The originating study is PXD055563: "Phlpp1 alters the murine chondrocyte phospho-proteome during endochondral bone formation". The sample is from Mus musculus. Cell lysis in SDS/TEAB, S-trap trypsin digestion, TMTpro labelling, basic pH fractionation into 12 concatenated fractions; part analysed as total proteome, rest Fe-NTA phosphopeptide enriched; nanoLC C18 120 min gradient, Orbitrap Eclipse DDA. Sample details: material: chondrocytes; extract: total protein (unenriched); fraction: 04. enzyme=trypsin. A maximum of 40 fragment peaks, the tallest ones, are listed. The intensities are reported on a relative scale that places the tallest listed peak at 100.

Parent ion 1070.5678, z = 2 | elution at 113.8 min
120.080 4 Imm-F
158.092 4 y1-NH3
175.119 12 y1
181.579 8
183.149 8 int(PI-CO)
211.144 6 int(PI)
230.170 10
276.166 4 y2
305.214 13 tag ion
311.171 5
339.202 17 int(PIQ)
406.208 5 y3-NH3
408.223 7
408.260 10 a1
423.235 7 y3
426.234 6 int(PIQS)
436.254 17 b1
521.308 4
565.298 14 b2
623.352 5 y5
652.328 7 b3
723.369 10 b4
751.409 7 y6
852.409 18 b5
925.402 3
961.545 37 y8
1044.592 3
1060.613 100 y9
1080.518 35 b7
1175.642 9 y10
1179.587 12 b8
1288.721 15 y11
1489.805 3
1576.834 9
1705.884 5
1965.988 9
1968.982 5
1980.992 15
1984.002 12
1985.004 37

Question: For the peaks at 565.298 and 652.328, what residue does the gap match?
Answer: The difference is 87.030, which corresponds to serine (S), residue mass 87.032.

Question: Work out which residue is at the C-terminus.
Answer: The residue is arginine (R).

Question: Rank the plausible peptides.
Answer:
* (+304.21)-MESAELDVPIQSIFTR (confidence 0.99)

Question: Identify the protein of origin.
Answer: Thrombospondin-1 (Thbs1, P35441), residues 174 to 189.

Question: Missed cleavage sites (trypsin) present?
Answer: Zero missed sites.